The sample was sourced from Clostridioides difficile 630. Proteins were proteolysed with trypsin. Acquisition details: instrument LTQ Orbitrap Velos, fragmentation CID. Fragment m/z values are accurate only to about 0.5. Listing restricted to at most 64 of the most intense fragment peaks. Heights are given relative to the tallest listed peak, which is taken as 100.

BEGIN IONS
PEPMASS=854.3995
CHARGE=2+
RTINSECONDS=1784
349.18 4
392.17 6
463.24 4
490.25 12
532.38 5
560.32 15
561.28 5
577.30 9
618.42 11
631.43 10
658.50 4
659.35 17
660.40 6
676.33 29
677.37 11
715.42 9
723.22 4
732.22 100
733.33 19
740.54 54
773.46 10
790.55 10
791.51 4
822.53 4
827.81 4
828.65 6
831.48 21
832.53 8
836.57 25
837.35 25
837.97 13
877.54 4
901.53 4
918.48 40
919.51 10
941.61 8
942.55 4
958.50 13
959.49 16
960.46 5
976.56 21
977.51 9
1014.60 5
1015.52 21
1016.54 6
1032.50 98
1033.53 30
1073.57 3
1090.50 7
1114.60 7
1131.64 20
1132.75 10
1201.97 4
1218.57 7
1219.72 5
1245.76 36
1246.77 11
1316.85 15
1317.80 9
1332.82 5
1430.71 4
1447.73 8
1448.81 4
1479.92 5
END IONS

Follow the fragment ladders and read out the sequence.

Since the precursor at m/z 854.3995 has charge 2+, its neutral mass is 1706.784 Da.

The y ions, taken from the C-terminus, build up from water plus a proton (19.018):
y 490.25: +471.23 = an open gap
y 618.42: +128.17 = K/Q
y 732.22: +113.80 = N
y 831.48: +99.26 = V
y 918.48: +87.00 = S
y 1032.50: +114.02 = N
y 1131.64: +99.14 = V
y 1245.76: +114.12 = N
y 1316.85: +71.09 = A
y 1479.92: +163.07 = Y
From the last y ion to the whole peptide (MH+): 227.87 = maybe D + L/I, or E + V, or M + P, or N + N; order not shown

Reading from the N-terminal end, the b series starts at a proton (1.007):
b 392.17: +391.16 = an open gap
b 463.24: +71.07 = A
b 577.30: +114.06 = N
b 676.33: +99.03 = V
b 790.55: +114.22 = N
b 877.54: +86.99 = S
b 976.56: +99.02 = V
b 1090.50: +113.94 = N
b 1218.57: +128.07 = K/Q
b 1332.82: +114.25 = N
b 1447.73: +114.91 = D
Delta mass, final b ion to full peptide (MH+ minus water): 242.05 = maybe E + L/I, or K/Q + N; order not shown

Together the steps give [227.87 Da]YANVNSVN(K/Q)ND[242.05 Da], with each open stretch written as its mass.

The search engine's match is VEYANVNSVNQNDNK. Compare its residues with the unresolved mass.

227.87 = VE (calculated 228.111)
242.05 = NK (calculated 242.138)
The whole peptide comes to 1706.786 Da, against 1706.784 measured.

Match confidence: confident, 99%
Assignments:
490.25 → y4
618.42 → y5
732.22 → y6
831.48 → y7
918.48 → y8
1032.50 → y9
1131.64 → y10
1245.76 → y11
1316.85 → y12
1479.92 → y13
740.54 → y13 2+
392.17 → b3
463.24 → b4
577.30 → b5
676.33 → b6
790.55 → b7
877.54 → b8
976.56 → b9
1090.50 → b10
1218.57 → b11
1332.82 → b12
1447.73 → b13
715.42 → y6-NH3
901.53 → y8-NH3
1014.60 → y9-H2O
1015.52 → y9-NH3
1114.60 → y10-NH3
560.32 → b5-NH3
658.50 → b6-H2O
659.35 → b6-NH3
773.46 → b7-NH3
958.50 → b9-H2O
959.49 → b9-NH3
1073.57 → b10-NH3
1430.71 → b13-NH3
561.28 → b5-NH3 iso1
660.40 → b6-NH3 iso1
677.37 → b6 iso1
733.33 → y6 iso1
791.51 → b7 iso1
832.53 → y7 iso1
919.51 → y8 iso1
960.46 → b9-NH3 iso1
977.51 → b9 iso1
1016.54 → y9-NH3 iso1
1033.53 → y9 iso1
1132.75 → y10 iso1
1219.72 → b11 iso1
1246.77 → y11 iso1
1317.80 → y12 iso1
1448.81 → b13 iso1